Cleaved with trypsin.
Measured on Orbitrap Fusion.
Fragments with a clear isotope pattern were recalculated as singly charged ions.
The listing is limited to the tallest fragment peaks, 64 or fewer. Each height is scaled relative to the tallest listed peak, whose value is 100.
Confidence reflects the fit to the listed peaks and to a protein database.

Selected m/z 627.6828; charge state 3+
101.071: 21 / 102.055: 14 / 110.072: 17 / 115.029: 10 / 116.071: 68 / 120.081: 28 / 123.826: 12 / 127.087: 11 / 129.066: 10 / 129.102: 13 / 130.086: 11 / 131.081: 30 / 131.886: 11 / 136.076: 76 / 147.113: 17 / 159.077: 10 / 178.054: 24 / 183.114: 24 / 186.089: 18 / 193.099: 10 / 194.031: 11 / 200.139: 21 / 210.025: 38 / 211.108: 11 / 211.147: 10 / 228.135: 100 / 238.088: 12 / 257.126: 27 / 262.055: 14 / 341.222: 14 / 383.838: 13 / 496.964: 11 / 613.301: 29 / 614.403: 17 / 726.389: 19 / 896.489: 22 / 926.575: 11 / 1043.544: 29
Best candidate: LNIQAGQIFGLIGHSGAGK
Estimated probability: 90%
Bond coverage: 7 of 18
Neutral mass: 1880.027 Da
Residues the ladder does not order: L1-N2, Q4-I8, G10-L11, G13-G18
Identified fragments:
mz,ion
101.071,immonium Q
110.072,immonium H
120.081,immonium F
129.102,y1-H2O
130.086,y1-NH3
147.113,y1
186.089,GAG internal
200.139,a2
211.108,b2-NH3
228.135,b2
257.126,QAG internal
341.222,b3
613.301,y7
726.389,y8
896.489,y10
1043.544,y11